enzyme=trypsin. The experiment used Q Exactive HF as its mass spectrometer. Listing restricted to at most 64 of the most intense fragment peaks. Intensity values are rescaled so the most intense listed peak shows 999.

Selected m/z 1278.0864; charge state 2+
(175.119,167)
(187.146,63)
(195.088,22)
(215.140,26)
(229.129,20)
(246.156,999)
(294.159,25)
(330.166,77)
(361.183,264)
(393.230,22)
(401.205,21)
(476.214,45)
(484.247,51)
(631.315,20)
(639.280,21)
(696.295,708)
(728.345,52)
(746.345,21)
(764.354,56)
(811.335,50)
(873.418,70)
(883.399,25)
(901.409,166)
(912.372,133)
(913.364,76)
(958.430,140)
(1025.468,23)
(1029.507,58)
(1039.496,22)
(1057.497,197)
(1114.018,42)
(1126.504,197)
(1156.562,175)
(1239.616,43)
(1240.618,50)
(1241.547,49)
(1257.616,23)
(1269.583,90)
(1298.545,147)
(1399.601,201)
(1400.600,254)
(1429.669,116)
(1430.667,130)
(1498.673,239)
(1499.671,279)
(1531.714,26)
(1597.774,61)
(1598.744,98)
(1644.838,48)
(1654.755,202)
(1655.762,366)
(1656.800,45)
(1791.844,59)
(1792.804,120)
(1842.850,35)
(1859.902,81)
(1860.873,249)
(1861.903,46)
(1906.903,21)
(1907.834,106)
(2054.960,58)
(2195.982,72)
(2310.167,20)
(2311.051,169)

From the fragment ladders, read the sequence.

The precursor sits at m/z 1278.0864 with charge 2+, so the neutral mass is 2554.158 Da.

y ladder, starting at 19.018 for water plus a proton, read from the C-terminus:
y1 175.119: +156.101 = R
y2 246.156: +71.037 = A
y3 361.183: +115.027 = D
y4 476.214: +115.031 = D
y5 639.280: +163.066 = Y
y6 696.295: +57.015 = G
y7 811.335: +115.040 = D
y8 912.372: +101.037 = T
y9 1025.468: +113.096 = L/I
y10 1126.504: +101.036 = T
y11 1241.547: +115.043 = D
y13 1399.601: +158.054 = a gap that could be A + S, or G + T
y14 1498.673: +99.072 = V
y 1654.755: +156.082 = a gap that could be R, or G + V
Step from the last y ion to MH+: 900.41 = a gap, left open

b series, read from the N-terminus, beginning at a proton (1.007):
b2 215.140: +214.133 = a gap that could be L/I + T
b3 330.166: +115.026 = D
b4 401.205: +71.039 = A
b 764.354: +363.149 = a gap, left open
b 901.409: +137.055 = H
b 958.430: +57.021 = G
b 1057.497: +99.067 = V
b 1156.562: +99.065 = V
b 1257.616: +101.054 = T
b 1429.669: +172.053 = a gap that could be D + G

Joining the ladders at b 1257.616 and y 1241.547: 57.01 = G

These singly charged ions give only part of the sequence: [214.133]DA[363.149]HGVVTGDTLTDGYDDAR. Each L may be isoleucine.

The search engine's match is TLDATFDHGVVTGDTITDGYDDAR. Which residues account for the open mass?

TL weighs 214.132, for the gap of 214.133.
TFD weighs 363.143, for the gap of 363.149.
Its calculated mass is 2554.146 Da, and the precursor gives 2554.158.

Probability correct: 0.99
What each peak is:
246.156  y(2)
696.295  y(6)
1655.762  y(16)+i
1499.671  y(14)+i
361.183  y(3)
1400.600  y(13)+i
1498.673  y(14)
1654.755  y(16)
1399.601  y(13)
1057.497  b(10)
1126.504  y(10)
1156.562  b(11)
175.119  y(1)
901.409  b(8)
1298.545  y(12)
958.430  b(9)
912.372  y(8)
1430.667  b(14)+i
1429.669  b(14)
1269.583  precursor-NH3^2
1859.902  b(18)
330.166  b(3)
873.418  a(8)
187.146  a(2)
1791.844  y(17)
1029.507  a(10)
764.354  b(7)
484.247  b(5)-H2O
811.335  y(7)
1240.618  b(12)-H2O+i
1241.547  y(11)
476.214  y(4)
1239.616  b(12)-H2O
215.140  b(2)
883.399  b(8)-H2O
294.159  internal HGV
1025.468  y(9)
1257.616  b(12)
1039.496  b(10)-H2O
195.088  internal HG
639.280  y(5)
401.205  b(4)
746.345  b(7)-H2O
229.129  y(2)-NH3
631.315  b(6)-H2O